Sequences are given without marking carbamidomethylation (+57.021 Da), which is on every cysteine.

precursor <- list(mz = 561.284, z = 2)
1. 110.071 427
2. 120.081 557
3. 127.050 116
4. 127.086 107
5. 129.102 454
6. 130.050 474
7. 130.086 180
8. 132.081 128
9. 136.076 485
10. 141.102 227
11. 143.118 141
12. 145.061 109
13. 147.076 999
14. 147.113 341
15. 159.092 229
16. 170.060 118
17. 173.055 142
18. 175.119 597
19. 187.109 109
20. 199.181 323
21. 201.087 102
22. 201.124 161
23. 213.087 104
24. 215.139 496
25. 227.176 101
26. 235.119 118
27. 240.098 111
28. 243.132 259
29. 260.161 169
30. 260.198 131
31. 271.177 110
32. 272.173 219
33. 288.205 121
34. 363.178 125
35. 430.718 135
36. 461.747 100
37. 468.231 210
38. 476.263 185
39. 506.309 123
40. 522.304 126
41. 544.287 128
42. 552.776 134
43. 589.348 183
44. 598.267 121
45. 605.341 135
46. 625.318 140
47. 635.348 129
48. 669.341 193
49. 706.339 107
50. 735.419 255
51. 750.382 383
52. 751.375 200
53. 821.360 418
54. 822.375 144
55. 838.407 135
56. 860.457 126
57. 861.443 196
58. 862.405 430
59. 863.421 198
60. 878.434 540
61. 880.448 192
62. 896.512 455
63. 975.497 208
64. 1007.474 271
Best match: LEQDEFALR selected as M+1
Certainty: 0.90
Elemental formula: C49H77N13O17
Calculated mass: 1119.5560 Da
Bond coverage: 7 of 8
Neutral mass: 1120.553 Da (M+1 peak)
Assignments:
120.081: imm. F
175.119: y1
215.139: a2
243.132: b2
271.177: y2-NH3
288.205: y2
430.718: y7-H2O^2
506.309: y4
635.348: y5
750.382: y6
878.434: y7
1007.474: y8

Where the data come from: Origin (species): Scophthalmus maximus. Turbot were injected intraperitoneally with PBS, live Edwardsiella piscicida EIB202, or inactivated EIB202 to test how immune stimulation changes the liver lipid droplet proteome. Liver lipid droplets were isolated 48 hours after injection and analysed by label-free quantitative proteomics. Sample details: material: liver lipid droplets; time: 48 hours post-injection; treatment: PBS injection (control). The proteins underwent trypsin digestion. MS2 spectra: HCD, acquired on Q Exactive HF.